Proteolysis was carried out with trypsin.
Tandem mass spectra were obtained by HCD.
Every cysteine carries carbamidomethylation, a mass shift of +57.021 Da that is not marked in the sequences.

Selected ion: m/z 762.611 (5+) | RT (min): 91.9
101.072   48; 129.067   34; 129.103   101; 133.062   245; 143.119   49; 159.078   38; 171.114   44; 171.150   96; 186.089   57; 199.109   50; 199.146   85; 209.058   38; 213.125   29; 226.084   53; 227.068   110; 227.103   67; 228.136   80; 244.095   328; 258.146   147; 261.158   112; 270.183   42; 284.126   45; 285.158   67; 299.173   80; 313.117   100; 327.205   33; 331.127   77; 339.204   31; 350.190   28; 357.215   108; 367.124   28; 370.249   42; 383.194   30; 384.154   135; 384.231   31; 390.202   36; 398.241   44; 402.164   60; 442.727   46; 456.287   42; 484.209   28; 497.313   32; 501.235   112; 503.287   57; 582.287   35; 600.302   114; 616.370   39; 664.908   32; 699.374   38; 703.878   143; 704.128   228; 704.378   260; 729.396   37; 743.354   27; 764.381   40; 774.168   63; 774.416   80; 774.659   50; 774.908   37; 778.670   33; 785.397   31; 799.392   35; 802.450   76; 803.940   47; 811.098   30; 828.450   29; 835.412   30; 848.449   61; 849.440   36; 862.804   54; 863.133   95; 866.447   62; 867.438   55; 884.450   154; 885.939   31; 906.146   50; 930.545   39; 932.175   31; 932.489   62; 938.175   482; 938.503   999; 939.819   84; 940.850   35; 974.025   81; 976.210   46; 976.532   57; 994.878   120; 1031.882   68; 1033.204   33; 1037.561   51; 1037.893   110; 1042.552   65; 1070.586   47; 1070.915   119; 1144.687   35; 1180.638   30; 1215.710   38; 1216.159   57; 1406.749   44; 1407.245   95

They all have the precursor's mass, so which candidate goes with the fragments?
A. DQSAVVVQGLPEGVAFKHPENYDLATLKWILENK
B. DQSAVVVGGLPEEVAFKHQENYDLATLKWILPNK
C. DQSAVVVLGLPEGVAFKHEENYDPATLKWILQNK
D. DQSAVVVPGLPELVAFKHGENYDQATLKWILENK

The answer is A.

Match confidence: 0.99
Annotated peaks:
| m/z | ion |
|---|---|
| 938.503 | y24 3+ iso1 |
| 938.175 | y24 3+ |
| 244.095 | b2 |
| 884.450 | b9 |
| 258.146 | int. SAV |
| 384.154 | b4-H2O |
| 994.878 | y26 3+ |
| 1070.915 | y28 3+ iso1 |
| 600.302 | b6 |
| 501.235 | b5 |
| 261.158 | y2 |
| 1037.893 | y27 3+ iso1 |
| 227.068 | b2-NH3 |
| 357.215 | int. SAVV |
| 129.103 | y1-H2O |
| 313.117 | b3-H2O |
| 863.133 | y22 3+ iso1 |
| 1407.245 | y24 2+ iso1 |
| 974.025 | y16 2+ |
| 228.136 | int. GVA |
| 299.173 | int. QGL |
| 331.127 | b3 |
| 802.450 | y6 |
| 285.158 | int. VQG |
| 1042.552 | y17 2+ |
| 866.447 | b9-H2O |
| 402.164 | b4 |
| 503.287 | y4 |
| 867.438 | b9-NH3 |
| 862.804 | y22 3+ |
| 226.084 | b2-H2O |
| 1037.561 | y27 3+ |
| 101.072 | Q immonium |
| 803.940 | y13 2+ |
| 1070.586 | y28 3+ |
| 284.126 | int. PEG |
| 398.241 | int. VQGL |
| 1406.749 | y24 2+ |
| 270.183 | int. AVV |
| 616.370 | y5 |
| 930.545 | y7 |
| 699.374 | b7 |
| 1215.710 | y10 |
| 390.202 | y3 |
| 1144.687 | y9 |
| 582.287 | b6-H2O |
| 327.205 | int. VVQ |
| 664.908 | y11 2+ |
| 383.194 | int. PEGV |
| 484.209 | b5-NH3 |